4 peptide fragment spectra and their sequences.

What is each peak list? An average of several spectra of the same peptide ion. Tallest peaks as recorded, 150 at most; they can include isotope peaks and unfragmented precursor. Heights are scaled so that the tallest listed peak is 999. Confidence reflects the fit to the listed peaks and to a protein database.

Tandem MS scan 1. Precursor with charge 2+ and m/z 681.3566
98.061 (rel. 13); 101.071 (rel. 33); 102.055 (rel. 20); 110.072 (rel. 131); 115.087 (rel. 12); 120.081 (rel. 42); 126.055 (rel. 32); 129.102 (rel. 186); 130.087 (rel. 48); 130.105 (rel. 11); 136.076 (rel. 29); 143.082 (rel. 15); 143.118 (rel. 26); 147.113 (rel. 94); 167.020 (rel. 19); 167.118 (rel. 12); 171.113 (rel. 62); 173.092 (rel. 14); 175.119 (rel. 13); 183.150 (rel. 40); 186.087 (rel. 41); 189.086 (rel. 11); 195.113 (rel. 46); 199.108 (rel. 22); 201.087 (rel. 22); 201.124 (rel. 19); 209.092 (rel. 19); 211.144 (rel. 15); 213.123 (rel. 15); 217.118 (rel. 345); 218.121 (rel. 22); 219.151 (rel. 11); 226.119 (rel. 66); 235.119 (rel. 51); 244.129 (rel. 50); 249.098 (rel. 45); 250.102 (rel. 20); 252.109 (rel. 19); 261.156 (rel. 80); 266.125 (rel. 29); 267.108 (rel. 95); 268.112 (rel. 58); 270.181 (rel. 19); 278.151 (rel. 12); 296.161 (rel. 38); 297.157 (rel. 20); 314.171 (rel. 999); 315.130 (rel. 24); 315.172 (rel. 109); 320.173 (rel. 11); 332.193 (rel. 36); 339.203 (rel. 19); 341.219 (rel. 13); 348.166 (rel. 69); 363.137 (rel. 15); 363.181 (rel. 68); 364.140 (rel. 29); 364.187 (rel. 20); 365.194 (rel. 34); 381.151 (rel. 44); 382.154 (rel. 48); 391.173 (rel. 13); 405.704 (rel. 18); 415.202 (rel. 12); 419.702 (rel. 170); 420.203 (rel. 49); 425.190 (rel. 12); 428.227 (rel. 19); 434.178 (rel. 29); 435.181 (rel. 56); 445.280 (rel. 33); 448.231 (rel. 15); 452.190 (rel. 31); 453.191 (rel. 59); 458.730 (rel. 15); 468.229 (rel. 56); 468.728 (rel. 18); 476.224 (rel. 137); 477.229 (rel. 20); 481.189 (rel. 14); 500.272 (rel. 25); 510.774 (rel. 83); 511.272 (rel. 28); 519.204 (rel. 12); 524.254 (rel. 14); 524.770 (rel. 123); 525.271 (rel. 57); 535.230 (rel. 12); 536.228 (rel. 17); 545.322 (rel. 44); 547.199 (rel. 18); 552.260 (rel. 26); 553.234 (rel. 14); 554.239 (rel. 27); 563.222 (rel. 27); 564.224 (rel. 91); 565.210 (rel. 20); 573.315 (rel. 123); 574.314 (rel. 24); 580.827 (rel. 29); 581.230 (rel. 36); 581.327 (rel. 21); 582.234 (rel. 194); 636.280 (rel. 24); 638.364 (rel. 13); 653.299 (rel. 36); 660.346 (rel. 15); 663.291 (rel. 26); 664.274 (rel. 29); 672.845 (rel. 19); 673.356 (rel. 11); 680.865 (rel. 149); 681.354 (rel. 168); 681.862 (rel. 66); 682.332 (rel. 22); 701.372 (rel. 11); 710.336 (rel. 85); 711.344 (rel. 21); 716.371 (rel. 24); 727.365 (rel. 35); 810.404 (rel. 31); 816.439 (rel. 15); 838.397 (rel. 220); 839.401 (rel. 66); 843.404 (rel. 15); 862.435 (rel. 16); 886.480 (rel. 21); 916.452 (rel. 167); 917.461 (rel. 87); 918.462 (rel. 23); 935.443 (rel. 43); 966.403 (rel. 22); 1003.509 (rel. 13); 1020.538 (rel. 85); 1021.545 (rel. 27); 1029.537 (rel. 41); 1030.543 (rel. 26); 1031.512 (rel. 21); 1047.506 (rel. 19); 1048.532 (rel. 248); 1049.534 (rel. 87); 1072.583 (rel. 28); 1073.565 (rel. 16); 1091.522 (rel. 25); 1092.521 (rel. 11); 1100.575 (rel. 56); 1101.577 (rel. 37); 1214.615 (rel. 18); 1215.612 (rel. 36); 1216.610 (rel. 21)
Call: AEARPIYDIAN(deam)K (high)
Explained intensity: 17%
Peak labels:
  147.113 y1
  201.087 b2
  428.227 b4
  638.364 b6
  916.452 b8
  458.730 b8++
  1029.537 b9
  1100.575 b10
  1215.612 b11
  129.102 y1-H2O
  130.087 y1-NH3
  1072.583 y9-H2O
  1073.565 y9-NH3
  173.092 a2
  244.129 a3
  672.845 prec-NH3++
  681.354 prec++
  102.055 imm(E)
  136.076 imm(Y)
  130.105 y1-H2O isotope
  673.356 prec-NH3++ isotope
  681.862 prec++ isotope
  917.461 b8 isotope
  918.462 b8 2nd isotope
  1030.543 b9 isotope
  1101.577 b10 isotope
  1216.610 b11 isotope

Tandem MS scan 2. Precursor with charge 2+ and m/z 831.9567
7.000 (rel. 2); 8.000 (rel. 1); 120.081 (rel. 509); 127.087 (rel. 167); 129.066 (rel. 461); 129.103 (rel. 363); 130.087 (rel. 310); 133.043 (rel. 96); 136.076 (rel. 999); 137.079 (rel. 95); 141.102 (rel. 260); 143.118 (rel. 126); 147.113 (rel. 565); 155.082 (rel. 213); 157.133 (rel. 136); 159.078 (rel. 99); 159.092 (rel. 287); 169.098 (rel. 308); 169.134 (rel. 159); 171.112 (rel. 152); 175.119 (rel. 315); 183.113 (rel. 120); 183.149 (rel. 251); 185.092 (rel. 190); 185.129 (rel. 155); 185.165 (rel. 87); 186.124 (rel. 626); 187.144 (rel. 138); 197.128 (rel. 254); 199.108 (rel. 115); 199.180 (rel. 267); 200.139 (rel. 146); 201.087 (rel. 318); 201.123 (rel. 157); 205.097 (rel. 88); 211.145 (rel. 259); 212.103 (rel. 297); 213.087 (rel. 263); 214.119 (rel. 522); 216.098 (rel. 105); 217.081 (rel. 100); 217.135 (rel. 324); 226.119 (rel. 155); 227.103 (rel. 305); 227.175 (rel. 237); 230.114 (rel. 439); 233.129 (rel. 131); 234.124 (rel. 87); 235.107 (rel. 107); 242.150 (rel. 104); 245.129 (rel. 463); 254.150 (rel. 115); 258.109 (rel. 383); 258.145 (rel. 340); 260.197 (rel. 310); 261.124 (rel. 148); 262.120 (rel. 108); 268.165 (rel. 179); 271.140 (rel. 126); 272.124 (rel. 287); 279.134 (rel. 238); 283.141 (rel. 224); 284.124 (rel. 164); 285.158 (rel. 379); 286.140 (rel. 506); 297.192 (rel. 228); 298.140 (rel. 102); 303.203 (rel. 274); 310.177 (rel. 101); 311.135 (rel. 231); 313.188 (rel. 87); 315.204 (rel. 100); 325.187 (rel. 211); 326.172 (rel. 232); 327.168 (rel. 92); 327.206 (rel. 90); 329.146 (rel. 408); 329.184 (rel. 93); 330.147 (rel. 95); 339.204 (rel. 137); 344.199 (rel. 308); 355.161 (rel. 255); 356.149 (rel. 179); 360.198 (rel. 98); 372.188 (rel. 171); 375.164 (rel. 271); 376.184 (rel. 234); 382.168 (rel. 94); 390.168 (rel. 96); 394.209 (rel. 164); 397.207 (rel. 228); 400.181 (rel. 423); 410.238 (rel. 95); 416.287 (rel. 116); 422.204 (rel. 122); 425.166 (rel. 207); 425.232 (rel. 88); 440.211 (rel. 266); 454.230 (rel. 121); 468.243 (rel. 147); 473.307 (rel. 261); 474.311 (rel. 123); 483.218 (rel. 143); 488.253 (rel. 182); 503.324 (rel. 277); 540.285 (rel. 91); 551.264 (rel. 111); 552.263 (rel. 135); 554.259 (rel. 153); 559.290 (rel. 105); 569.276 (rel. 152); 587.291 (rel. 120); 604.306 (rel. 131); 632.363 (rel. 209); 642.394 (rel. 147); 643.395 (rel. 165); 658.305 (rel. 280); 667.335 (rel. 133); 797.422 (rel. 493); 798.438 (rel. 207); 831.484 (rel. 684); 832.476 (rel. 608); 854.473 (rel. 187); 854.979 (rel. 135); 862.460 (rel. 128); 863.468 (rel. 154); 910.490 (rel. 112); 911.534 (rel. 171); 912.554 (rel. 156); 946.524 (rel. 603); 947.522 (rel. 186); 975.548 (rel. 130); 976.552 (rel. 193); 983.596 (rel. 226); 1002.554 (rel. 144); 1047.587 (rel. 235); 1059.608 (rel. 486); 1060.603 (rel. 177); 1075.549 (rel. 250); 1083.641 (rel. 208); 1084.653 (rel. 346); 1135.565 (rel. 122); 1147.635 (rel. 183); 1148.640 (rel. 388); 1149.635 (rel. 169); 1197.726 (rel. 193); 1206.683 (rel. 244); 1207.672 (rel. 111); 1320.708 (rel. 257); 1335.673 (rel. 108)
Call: AGTLNFINSIESIGVK (very high)
Explained intensity: 21%
Peak labels:
  147.113 y1
  303.203 y3
  416.287 y4
  503.324 y5
  632.363 y6
  946.524 y9
  1059.608 y10
  1206.683 y11
  1320.708 y12
  129.066 b2
  230.114 b3
  604.306 b6
  129.103 y1-H2O
  130.087 y1-NH3
  212.103 b3-H2O
  325.187 b4-H2O
  440.211 b5-NH3
  587.291 b6-NH3
  258.145 internal-SIG
  329.184 internal-TLN
  120.081 imm(F)
  947.522 y9 isotope
  1060.603 y10 isotope
  1207.672 y11 isotope

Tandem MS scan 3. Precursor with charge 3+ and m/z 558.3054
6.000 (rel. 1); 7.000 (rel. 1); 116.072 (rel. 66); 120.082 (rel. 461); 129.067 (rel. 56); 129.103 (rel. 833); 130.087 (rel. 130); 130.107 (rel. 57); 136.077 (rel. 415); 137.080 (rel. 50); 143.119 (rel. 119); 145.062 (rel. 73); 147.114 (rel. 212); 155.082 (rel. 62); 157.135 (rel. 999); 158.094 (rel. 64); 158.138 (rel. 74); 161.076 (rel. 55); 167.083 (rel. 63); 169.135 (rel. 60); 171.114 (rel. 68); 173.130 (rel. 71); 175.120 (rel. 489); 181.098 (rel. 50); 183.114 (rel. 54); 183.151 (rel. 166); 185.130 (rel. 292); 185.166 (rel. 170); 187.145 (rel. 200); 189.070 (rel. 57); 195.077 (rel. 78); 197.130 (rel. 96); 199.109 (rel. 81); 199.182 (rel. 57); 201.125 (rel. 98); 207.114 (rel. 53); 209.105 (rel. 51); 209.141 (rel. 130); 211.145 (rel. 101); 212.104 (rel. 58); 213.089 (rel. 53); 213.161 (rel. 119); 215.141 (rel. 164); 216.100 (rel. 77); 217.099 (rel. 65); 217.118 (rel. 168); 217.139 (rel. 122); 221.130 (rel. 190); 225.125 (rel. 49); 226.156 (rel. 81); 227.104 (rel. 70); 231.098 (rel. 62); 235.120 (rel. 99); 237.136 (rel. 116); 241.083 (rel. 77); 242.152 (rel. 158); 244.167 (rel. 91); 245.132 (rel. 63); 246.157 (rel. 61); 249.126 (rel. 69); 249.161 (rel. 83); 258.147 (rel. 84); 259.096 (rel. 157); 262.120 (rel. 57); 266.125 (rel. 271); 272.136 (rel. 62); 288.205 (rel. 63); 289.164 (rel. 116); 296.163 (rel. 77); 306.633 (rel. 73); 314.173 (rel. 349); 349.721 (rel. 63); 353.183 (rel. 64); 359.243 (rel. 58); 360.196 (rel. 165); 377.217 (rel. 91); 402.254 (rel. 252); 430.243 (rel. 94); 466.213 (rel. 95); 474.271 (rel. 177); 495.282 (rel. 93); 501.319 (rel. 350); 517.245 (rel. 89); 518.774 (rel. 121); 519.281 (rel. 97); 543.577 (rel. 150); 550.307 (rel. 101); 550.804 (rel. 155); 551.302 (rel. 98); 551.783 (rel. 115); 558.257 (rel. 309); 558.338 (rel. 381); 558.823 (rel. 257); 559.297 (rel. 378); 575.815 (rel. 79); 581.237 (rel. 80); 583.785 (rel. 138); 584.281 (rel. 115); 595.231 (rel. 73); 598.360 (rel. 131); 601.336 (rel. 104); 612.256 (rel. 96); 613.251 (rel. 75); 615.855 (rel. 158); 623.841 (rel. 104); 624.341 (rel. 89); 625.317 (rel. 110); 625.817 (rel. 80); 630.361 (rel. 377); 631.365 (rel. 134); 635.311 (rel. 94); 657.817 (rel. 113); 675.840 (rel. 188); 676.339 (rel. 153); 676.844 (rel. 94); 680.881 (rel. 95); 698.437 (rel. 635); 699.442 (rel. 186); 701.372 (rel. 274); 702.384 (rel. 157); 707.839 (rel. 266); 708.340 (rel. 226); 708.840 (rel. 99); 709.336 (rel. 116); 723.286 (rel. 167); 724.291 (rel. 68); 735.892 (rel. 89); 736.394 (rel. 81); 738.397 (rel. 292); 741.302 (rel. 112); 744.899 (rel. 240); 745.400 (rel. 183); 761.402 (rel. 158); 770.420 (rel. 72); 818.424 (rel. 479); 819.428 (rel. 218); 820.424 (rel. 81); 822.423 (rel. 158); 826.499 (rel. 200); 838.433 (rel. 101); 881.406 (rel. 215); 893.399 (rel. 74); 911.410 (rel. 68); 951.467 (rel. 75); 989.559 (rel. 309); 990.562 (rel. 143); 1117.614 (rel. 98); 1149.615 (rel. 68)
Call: AIEELQYQPNKLAR (very high)
Explained intensity: 26%
Peak labels:
  175.120 y1
  246.157 y2
  359.243 y3
  698.437 y6
  349.721 y6++
  826.499 y7
  989.559 y8
  495.282 y8++
  1117.614 y9
  615.855 y10++
  744.899 y12++
  185.130 b2
  314.173 b3
  158.094 y1-NH3
  550.804 y9-NH3++
  735.892 y12-H2O++
  296.163 b3-H2O
  157.135 a2
  517.245 internal-QYQP
  136.077 imm(Y)
  137.080 imm(Y) isotope
  158.138 a2 isotope
  551.302 y9-NH3++ isotope
  699.442 y6 isotope
  736.394 y12-H2O++ isotope
  745.400 y12++ isotope
  990.562 y8 isotope

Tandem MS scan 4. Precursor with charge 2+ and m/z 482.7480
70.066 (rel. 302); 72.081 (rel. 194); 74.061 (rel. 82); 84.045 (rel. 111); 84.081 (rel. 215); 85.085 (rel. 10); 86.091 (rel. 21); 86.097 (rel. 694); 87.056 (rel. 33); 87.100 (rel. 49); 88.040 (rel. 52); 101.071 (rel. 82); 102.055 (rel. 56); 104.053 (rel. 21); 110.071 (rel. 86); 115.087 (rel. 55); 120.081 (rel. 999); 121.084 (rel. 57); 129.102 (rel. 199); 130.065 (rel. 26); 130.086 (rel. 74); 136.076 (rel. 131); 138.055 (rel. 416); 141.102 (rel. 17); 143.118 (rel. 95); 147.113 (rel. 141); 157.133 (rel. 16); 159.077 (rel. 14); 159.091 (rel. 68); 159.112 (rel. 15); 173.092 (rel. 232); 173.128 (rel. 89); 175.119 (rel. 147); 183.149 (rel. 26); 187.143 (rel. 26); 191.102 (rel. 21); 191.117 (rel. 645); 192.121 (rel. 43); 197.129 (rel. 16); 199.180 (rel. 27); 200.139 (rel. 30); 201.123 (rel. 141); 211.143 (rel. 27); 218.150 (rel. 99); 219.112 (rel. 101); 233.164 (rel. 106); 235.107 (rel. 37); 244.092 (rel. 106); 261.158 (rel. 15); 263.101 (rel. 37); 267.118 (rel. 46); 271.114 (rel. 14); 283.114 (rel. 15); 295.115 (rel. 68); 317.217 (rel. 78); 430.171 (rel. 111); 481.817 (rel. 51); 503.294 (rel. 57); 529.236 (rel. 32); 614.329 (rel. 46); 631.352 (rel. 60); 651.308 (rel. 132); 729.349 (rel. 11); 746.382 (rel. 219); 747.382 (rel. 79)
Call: AFDQWVAK (very high)
Explained intensity: 56%
Peak labels:
  147.113 y1
  218.150 y2
  317.217 y3
  503.294 y4
  631.352 y5
  746.382 y6
  219.112 b2
  129.102 y1-H2O
  130.086 y1-NH3
  200.139 y2-H2O
  201.123 y2-NH3
  614.329 y5-NH3
  191.117 a2
  235.107 internal-FD-CO
  244.092 internal-DQ
  263.101 internal-FD
  430.171 internal-DQW
  529.236 internal-DQWV
  72.081 imm(V)
  84.045 imm(Q-NH3)
  84.081 imm(K-NH3)
  88.040 imm(D)
  101.071 imm(Q)
  120.081 imm(F)
  159.091 imm(W)
  85.085 imm(K-NH3) isotope
  121.084 imm(F) isotope
  192.121 a2 isotope
  747.382 y6 isotope

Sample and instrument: Taxon: Escherichia coli. Fragmented using HCD.